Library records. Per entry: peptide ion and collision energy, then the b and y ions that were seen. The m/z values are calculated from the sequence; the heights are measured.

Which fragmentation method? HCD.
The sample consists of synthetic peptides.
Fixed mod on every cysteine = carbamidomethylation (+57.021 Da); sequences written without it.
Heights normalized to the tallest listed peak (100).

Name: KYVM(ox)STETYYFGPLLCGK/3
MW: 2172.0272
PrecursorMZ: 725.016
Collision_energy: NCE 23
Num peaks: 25
147.113 5 y1
204.134 5 y2
344.197 28 y6(2+)
364.165 14 y3
372.707 13 y7(2+)
391.234 2 b3
446.241 24 y8(2+)
477.249 10 y4
478.723 6 b8(2+)
527.773 10 y9(2+)
538.269 3 b4
560.255 9 b9(2+)
609.305 2 y10(2+)
641.787 20 b10(2+)
687.386 57 y6
715.321 13 b11(2+)
743.832 10 b12(2+)
744.407 100 y7
855.392 8 b7
891.476 69 y8
956.439 19 b8
1054.539 23 y9
1119.503 47 b9
1282.566 28 b10
1429.634 3 b11

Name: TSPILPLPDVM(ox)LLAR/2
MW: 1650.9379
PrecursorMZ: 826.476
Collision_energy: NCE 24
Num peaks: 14
286.140 4 b3
399.224 29 b4
465.758 3 y8(2+)
512.308 37 b5
570.826 10 y10(2+)
609.361 2 b6
627.368 15 y11(2+)
718.428 2 y6
722.445 3 b7
732.436 39 y13(2+)
930.508 15 y8
1043.592 2 y9
1140.645 100 y10
1253.729 8 y11

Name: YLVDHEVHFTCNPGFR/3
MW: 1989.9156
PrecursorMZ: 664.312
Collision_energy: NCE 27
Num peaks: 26
175.119 5 y1
277.155 39 b2
476.262 16 y4
491.250 5 b4
497.243 26 b8(2+)
499.729 5 y8(2+)
568.259 11 y9(2+)
570.777 8 b9(2+)
590.305 8 y5
617.793 8 y10(2+)
621.301 8 b10(2+)
628.309 5 b5
682.314 5 y11(2+)
750.335 18 y6
750.844 29 y12(2+)
757.352 8 b6
758.338 8 b12(2+)
808.357 45 y13(2+)
851.383 24 y7
856.420 11 b7
857.891 100 y14(2+)
914.433 11 y15(2+)
993.479 8 b8
998.451 21 y8
1135.510 11 y9
1234.579 5 y10

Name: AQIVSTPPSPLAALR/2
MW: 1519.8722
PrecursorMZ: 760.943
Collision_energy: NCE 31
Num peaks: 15
175.119 3 y1
200.103 49 b2
313.187 32 b3
412.255 7 b4
461.279 13 y9(2+)
600.335 1 b6
640.414 4 y6
727.446 2 y7
824.499 9 y8
921.552 100 y9
1022.599 15 y10
1091.609 2 b11
1109.631 43 y11
1208.700 21 y12
1321.784 7 y13

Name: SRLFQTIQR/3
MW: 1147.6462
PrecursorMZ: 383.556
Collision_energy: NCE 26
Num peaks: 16
152.092 1 y2(2+)
175.119 23 y1
208.634 4 y3(2+)
244.140 17 b2
252.650 3 b4(2+)
259.158 2 y4(2+)
303.178 98 y2
316.679 7 b5(2+)
357.224 44 b3
367.203 5 b6(2+)
416.262 62 y3
504.293 74 b4
517.309 100 y4
632.352 29 b5
645.368 9 y5
733.399 19 b6

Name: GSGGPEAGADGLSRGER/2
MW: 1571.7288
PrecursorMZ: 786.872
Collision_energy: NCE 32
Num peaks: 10
175.119 36 y1
361.183 9 y3
544.776 36 y11(2+)
556.236 9 b7
657.823 18 y13(2+)
686.334 9 y14(2+)
714.845 18 y15(2+)
774.422 100 y7
799.322 36 b10
1398.624 18 b16

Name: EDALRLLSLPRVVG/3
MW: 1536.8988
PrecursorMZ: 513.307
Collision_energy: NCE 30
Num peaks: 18
175.108 1 y2
245.077 3 b2
264.169 12 y5(2+)
320.711 1 y6(2+)
430.277 2 y4
527.330 100 y5
555.361 9 y10(2+)
585.299 2 b5
611.903 8 y11(2+)
640.414 8 y6
647.422 29 y12(2+)
682.406 1 b12(2+)
698.383 4 b6
704.935 14 y13(2+)
727.446 42 y7
811.467 2 b7
840.530 3 y8
898.499 5 b8

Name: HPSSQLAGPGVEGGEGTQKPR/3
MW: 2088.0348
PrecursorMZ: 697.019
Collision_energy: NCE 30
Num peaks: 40
175.119 4 y1
235.119 80 b2
269.124 3 b5(2+)
272.172 30 y2
343.701 5 y6(2+)
361.185 4 b7(2+)
389.696 10 b8(2+)
400.267 11 y3
436.733 13 y8(2+)
438.222 6 b9(2+)
465.244 30 y9(2+)
466.733 18 b10(2+)
516.267 10 b11(2+)
528.325 5 y4
529.765 30 y10(2+)
537.242 13 b5
579.299 5 y11(2+)
629.373 4 y5
650.326 24 b6
656.336 46 y13(2+)
684.847 48 y14(2+)
686.394 39 y6
720.365 24 y15(2+)
721.363 57 b7
776.908 13 y16(2+)
778.384 69 b8
815.437 11 y7
872.458 28 y8
884.453 10 y18(2+)
927.969 44 y19(2+)
929.480 100 y9
932.458 49 b10
976.495 35 y20(2+)
1031.527 19 b11
1058.522 80 y10
1157.591 9 y11
1160.569 4 b12
1214.612 14 y12
1311.665 5 y13
1368.687 12 y14

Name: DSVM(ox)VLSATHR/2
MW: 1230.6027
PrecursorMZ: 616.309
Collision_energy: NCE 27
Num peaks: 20
175.119 12 y1
203.066 7 b2
302.135 16 b3
312.178 10 y2
413.226 18 y3
449.170 53 b4
465.745 48 y8(2+)
484.263 20 y4
515.279 37 y9(2+)
548.238 30 b5
558.795 14 y10(2+)
571.295 90 y5
661.323 8 b6
684.379 100 y6
748.355 3 b7
783.447 54 y7
920.439 1 b9
930.483 35 y8
1029.551 2 y9
1057.498 2 b10

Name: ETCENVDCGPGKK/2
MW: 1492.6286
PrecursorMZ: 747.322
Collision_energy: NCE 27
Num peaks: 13
147.113 20 y1
429.282 20 y4
486.303 20 y5
632.276 100 y11(2+)
646.334 80 y6
682.800 40 y12(2+)
733.282 10 b6
761.361 80 y7
848.309 20 b7
860.429 40 y8
974.472 60 y9
1103.515 40 y10
1263.546 20 y11

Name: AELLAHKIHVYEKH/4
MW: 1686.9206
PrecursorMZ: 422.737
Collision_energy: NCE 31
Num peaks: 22
156.077 100 y1
201.087 25 b2
284.172 8 y2
314.171 3 b3
338.177 2 y5(2+)
397.552 7 y9(3+)
406.706 5 y6(2+)
413.214 4 y3
421.232 10 y10(3+)
458.926 16 y11(3+)
496.621 19 y12(3+)
507.298 2 b9(2+)
527.296 8 y8(2+)
539.635 4 y13(3+)
576.278 14 y4
595.825 18 y9(2+)
631.344 31 y10(2+)
675.346 8 y5
687.886 15 y11(2+)
812.405 6 y6
925.489 5 y7
1053.584 4 y8

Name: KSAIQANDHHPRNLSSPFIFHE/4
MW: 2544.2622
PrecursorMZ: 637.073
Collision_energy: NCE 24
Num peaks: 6
148.060 100 y1
573.290 50 y14(3+)
600.299 25 b11(2+)
722.373 25 y12(2+)
806.396 100 y21(3+)
828.421 25 b8